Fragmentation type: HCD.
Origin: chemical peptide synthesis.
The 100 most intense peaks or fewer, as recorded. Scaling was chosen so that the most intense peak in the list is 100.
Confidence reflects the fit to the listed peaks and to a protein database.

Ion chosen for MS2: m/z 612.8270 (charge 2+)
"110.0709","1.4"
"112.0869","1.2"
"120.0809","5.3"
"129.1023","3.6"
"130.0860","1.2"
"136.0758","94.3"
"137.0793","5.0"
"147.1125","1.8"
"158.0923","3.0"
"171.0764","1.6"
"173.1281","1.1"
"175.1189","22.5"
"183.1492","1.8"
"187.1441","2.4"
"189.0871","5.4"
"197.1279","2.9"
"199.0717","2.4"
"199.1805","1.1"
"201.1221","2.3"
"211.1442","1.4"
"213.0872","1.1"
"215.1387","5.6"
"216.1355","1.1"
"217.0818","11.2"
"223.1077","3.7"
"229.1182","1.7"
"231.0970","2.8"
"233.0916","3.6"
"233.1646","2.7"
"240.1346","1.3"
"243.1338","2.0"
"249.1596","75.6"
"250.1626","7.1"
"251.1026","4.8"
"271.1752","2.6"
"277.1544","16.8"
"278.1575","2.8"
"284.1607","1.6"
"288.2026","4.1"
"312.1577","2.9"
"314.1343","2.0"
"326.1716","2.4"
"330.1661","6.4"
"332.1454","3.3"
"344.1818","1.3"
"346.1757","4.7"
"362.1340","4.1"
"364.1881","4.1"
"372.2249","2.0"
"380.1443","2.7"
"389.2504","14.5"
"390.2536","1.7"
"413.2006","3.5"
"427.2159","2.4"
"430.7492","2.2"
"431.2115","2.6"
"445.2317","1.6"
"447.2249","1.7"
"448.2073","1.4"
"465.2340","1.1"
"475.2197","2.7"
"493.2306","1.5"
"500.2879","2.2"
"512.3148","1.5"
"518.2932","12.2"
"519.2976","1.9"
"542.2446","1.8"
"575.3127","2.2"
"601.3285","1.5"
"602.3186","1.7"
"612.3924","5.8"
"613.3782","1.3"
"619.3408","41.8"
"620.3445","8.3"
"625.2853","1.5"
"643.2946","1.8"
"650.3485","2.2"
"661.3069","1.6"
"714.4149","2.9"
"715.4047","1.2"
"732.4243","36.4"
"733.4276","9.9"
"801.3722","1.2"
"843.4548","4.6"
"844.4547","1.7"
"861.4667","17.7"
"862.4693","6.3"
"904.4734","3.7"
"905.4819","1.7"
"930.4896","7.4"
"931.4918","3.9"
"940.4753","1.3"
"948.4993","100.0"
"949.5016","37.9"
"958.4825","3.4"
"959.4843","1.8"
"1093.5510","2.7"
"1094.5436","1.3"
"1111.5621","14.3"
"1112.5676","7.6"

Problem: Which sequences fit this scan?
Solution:
1. LYSELTETLR (confidence 99%)

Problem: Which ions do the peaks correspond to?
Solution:
112.0869: Imm-R-NH3
136.0758: Imm-Y
137.0793: Imm-Y 13C
158.0923: y_1-NH3
175.1189: y_1
187.1441: int. LT-CO
189.0871: int. SE-CO
197.1279: int. LT-H2O
199.0717: int. SE-H2O
213.0872: int. TE-H2O
215.1387: int. LT
217.0818: int. SE
223.1077: int. YS-CO
231.0970: int. TE
233.0916: int. YS-H2O
243.1338: int. EL
249.1596: a_2
250.1626: a_2 13C
251.1026: int. YS
271.1752: y_2-NH3
277.1544: b_2
278.1575: b_2 13C
288.2026: y_2
312.1577: int. SEL-H2O
314.1343: int. TET-H2O
326.1716: int. ELT-H2O
330.1661: int. SEL
332.1454: int. TET
344.1818: int. ELT
346.1757: b_3-H2O
362.1340: int. YSE-H2O
364.1881: b_3
372.2249: y_3-NH3
380.1443: int. YSE
389.2504: y_3
390.2536: y_3 13C
431.2115: int. SELT
445.2317: int. LTET
465.2340: a_4
475.2197: b_4-H2O
493.2306: b_4
500.2879: y_4-H2O
518.2932: y_4
519.2976: y_4 13C
601.3285: y_5-H2O
602.3186: y_5-NH3
619.3408: y_5
620.3445: y_5 13C
714.4149: y_6-H2O
715.4047: y_6-NH3
732.4243: y_6
733.4276: y_6 13C
843.4548: y_7-H2O
844.4547: y_7-H2O 13C
861.4667: y_7
862.4693: y_7 13C
930.4896: y_8-H2O
931.4918: y_8-H2O 13C
948.4993: y_8
949.5016: y_8 13C
1093.5510: y_9-H2O
1111.5621: y_9
1112.5676: y_9 13C